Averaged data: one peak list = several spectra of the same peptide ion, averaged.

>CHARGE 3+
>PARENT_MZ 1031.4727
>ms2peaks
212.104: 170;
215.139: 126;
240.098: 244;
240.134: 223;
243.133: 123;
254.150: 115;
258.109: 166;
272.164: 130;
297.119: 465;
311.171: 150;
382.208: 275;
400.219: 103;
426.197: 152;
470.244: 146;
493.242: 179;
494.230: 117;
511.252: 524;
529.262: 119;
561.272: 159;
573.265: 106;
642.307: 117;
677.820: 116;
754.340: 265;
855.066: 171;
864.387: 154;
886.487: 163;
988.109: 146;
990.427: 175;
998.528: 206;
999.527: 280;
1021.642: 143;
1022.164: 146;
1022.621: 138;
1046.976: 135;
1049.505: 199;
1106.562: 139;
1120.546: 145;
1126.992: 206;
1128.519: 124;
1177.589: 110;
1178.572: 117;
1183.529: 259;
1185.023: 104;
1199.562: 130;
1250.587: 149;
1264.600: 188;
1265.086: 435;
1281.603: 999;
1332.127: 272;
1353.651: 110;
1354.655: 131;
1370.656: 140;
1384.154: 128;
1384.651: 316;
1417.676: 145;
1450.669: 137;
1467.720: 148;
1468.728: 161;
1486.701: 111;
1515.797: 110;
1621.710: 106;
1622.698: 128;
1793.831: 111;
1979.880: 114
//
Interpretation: EQGLTPVLC[+58.0055]IGETEAENEAGKTEEVC[+58.0055]AR
Conf.: toss-up
Fragment assignments:
1281.603	b_12-NH3
511.252	b_5-H2O
297.119	b_3-H2O
240.098	b_2-H2O
258.109	b_2
561.272	y_10++
1250.587	y_11
1450.669	b_27-H2O++
272.164	internal GLT
529.262	b_5
254.150	internal GLT-H2O
400.219	internal QGLT

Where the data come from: Sample from Escherichia coli. Fragmentation: HCD.